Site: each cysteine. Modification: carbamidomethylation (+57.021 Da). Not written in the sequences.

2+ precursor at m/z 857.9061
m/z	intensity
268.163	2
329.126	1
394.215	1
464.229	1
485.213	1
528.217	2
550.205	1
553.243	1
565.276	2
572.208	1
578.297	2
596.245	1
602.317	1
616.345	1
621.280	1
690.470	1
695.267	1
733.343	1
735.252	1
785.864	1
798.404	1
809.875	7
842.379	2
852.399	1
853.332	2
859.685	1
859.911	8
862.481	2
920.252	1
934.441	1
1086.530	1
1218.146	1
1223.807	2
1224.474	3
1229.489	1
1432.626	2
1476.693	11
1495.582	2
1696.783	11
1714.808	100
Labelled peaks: 1714.808: parent, 1476.693: y13, 862.481: b8, 565.276: b5, 853.332: y7, 464.229: b4
Top hit: THPQTALLESSCENK (high)
Mods: only the fixed ones
Molecular formula: C70H115N21O27S
Theoretical neutral mass: 1713.7992 Da
Backbone bonds with an ion: 4 of 14
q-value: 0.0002
Protein: Matrilin-2 (MATN2, O00339)
Protein positions: 40-54
Organism: Homo sapiens
Neutral mass: 1713.798 Da

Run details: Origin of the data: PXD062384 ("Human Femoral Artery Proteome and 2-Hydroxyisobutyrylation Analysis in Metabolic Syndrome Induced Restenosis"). Source species: Homo sapiens. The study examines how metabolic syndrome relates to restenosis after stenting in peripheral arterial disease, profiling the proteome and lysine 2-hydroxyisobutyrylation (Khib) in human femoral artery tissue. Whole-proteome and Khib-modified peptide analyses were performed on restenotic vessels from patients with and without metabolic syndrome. The protein sample was treated with trypsin for digestion. The mass spectrometer was timsTOF Pro. Note that fragments of known charge are reported as if singly charged.